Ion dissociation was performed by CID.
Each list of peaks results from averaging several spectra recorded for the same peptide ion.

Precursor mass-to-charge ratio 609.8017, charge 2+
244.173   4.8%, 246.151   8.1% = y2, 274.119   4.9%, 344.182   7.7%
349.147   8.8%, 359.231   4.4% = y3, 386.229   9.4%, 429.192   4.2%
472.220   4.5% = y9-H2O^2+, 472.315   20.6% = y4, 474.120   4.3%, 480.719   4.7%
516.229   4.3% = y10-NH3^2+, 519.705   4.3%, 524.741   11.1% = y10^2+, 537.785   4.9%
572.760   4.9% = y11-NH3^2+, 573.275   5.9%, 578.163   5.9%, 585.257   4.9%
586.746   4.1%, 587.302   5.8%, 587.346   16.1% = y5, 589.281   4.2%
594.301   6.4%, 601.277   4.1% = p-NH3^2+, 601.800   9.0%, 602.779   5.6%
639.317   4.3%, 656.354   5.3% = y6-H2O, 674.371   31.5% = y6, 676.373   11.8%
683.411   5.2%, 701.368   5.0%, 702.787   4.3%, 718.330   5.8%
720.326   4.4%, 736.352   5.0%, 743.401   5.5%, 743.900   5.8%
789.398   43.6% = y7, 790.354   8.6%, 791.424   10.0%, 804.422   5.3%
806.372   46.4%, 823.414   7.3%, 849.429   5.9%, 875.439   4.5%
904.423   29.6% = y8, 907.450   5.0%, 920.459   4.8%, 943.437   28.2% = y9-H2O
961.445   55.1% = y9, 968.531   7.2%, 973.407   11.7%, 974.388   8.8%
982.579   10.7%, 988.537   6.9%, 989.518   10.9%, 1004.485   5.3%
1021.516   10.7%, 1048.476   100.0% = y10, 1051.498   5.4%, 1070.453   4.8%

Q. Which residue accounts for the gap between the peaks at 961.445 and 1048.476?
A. The step is 87.031; serine (S) has residue mass 87.032 and matches it.

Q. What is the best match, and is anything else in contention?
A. GISGDDSDLIAR
Match confidence: high, 99%

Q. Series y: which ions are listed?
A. y2, y3, y4, y5, y6, y7, y8, y9 and y10.

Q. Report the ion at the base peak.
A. The signal at m/z 1048.476 is annotated y10: the last 10 residues (SGDDSDLIAR), charge 1+.

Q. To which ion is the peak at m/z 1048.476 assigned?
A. m/z 1048.476 is identified as y10, representing the last 10 residues (SGDDSDLIAR), charge 1+.